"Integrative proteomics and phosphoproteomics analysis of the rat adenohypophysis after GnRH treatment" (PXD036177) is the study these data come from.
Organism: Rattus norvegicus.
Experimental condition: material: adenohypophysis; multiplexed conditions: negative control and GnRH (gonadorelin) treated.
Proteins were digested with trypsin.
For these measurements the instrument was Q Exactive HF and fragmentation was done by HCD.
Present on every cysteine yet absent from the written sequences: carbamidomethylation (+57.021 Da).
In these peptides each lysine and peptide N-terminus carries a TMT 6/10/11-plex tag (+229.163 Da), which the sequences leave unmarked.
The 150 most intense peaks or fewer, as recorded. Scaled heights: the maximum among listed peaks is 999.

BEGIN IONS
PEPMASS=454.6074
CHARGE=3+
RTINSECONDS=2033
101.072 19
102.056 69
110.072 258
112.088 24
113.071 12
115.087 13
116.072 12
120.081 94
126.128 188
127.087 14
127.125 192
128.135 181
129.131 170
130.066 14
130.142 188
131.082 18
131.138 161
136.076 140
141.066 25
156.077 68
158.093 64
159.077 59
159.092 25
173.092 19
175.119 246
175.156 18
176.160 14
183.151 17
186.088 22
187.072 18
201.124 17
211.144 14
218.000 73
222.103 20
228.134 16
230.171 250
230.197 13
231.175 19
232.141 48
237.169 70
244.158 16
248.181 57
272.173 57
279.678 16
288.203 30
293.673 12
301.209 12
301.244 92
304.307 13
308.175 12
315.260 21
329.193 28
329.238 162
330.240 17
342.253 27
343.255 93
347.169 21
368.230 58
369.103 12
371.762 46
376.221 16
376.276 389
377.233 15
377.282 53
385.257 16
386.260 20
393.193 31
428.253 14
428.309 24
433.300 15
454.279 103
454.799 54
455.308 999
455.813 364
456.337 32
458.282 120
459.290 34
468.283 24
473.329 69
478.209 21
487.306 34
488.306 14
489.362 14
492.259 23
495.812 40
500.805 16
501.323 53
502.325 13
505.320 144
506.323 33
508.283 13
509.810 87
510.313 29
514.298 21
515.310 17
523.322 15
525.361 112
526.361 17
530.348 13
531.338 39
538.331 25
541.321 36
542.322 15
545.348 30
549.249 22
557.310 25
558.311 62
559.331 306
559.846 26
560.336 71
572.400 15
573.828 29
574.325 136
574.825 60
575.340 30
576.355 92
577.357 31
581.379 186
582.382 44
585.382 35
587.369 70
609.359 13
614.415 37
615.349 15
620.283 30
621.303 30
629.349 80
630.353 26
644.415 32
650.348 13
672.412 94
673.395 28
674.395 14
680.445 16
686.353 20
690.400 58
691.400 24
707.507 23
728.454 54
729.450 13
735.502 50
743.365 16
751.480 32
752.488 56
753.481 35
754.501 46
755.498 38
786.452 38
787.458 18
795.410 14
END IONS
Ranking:
1) LDTLNAEK	high, 99%
Molecular formula: C54[13C]8H106N12[15N]2O19
Calculated monoisotopic mass: 1360.7968 Da
Precursor mass error: +2.6 ppm
Backbone bonds with an ion: 7 of 7
Observed mass: 1360.800 Da
Peak annotations: 376.276 is y1, 505.320 is y2, 576.355 is y3, 690.400 is y4, 343.255 is b1, 458.282 is b2, 559.331 is b3, 672.412 is b4, 786.452 is b5, 487.306 is y2-H2O, 244.158 is y2-H2O(2+), 279.678 is y3-H2O(2+), 541.321 is b3-H2O, 315.260 is a1, 531.338 is a3, 644.415 is a4, 102.056 is E immonium, 230.171 is tag ion, 126.128 is reporter ion, 127.125 is reporter ion, 128.135 is reporter ion, 129.131 is reporter ion, 130.142 is reporter ion, 131.138 is reporter ion, 231.175 is tag ion M+1, 377.282 is y1 M+1, 459.290 is b2 M+1, 488.306 is y2-H2O M+1, 506.323 is y2 M+1, 542.322 is b3-H2O M+1, 560.336 is b3 M+1, 577.357 is y3 M+1, 691.400 is y4 M+1, 787.458 is b5 M+1